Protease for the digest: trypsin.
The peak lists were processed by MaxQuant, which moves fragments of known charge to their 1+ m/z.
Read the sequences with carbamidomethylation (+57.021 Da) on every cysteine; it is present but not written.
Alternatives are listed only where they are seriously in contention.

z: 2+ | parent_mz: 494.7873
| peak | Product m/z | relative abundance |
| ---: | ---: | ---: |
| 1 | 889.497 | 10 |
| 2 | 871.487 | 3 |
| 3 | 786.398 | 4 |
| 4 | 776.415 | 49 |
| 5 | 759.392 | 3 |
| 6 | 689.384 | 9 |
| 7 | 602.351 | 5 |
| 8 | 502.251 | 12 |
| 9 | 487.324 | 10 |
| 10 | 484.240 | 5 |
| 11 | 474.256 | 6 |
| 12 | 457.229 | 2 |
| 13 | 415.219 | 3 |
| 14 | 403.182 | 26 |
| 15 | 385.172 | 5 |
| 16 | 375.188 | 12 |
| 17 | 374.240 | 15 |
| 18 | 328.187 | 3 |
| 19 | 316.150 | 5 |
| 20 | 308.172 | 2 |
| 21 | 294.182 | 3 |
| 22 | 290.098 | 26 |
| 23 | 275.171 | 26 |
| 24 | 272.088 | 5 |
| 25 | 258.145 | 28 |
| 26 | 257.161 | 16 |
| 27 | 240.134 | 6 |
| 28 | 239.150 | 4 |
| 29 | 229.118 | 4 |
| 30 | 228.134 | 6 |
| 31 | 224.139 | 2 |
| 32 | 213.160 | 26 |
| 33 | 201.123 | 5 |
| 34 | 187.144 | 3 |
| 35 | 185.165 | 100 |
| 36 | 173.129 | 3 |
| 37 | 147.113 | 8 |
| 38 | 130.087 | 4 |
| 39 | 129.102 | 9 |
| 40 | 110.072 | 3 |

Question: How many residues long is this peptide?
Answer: Residue count: 9.

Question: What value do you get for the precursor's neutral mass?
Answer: 987.560 Da, from (m/z − 1.00728) × 2.

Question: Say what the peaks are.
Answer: 147.113 is y1, 275.171 is y2, 374.240 is y3, 487.324 is y4, 602.351 is y5, 689.384 is y6, 776.415 is y7, 889.497 is y8, 213.160 is b2, 502.251 is b5, 129.102 is y1-H2O, 130.087 is y1-NH3, 257.161 is y2-H2O, 258.145 is y2-NH3, 759.392 is y7-NH3, 871.487 is y8-H2O, 484.240 is b5-H2O, 185.165 is a2, 474.256 is a5, 173.129 is LS-CO internal, 201.123 is LS internal, 228.134 is VQ internal, 229.118 is DL internal, 272.088 is SSD-H2O internal, 290.098 is SSD internal, 316.150 is SDL internal, 328.187 is DLV internal, 403.182 is LSSD internal, 415.219 is SDLV internal

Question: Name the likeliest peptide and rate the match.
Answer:
1. VLSSDLVQK 99%